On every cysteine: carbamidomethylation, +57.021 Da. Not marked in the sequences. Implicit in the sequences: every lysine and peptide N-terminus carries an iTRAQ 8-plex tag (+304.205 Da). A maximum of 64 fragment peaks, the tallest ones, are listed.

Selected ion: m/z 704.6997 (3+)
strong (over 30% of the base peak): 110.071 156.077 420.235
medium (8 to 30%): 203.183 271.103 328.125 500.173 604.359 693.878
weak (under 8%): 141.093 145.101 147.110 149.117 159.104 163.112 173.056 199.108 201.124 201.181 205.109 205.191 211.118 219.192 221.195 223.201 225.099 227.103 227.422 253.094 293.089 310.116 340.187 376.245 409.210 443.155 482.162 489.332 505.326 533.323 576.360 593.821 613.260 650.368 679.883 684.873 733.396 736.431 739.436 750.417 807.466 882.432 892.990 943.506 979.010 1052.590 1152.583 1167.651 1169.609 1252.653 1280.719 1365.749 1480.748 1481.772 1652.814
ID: DIAEARPELSLLGDGDH
Probability: 0.99
Calculated mass: 2111.0802 Da | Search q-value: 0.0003 | Species: Capra hircus | Observed mass: 2111.077 Da
Ions assigned:
mz,ion
110.071,imm H
156.077,y1
173.056,int(GD)
199.108,int(PE-CO)
201.124,int(LS)
227.103,int(PE)
253.094,y2-H2O
271.103,y2
310.116,y3-H2O
328.125,y3
340.187,int(PEL)
420.235,b1
443.155,y4
482.162,y5-H2O
500.173,y5
505.326,a2
533.323,b2
576.360,a3
593.821,b8(2+)
604.359,b3
613.260,y6
650.368,b9(2+)
684.873,b10-H2O(2+)
693.878,b10(2+)
733.396,b4
750.417,b11(2+)
892.990,b14(2+)
943.506,b6-NH3
979.010,b16(2+)
1169.609,b8-NH3

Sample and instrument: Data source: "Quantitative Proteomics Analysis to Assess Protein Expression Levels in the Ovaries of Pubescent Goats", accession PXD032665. Biological source: Capra hircus. The sample: strain: Anhui white goat; material: ovary; itraq mix: prepubertal and pubertal ovaries. Digestion protease: trypsin. MS/MS acquired on Q Exactive HF.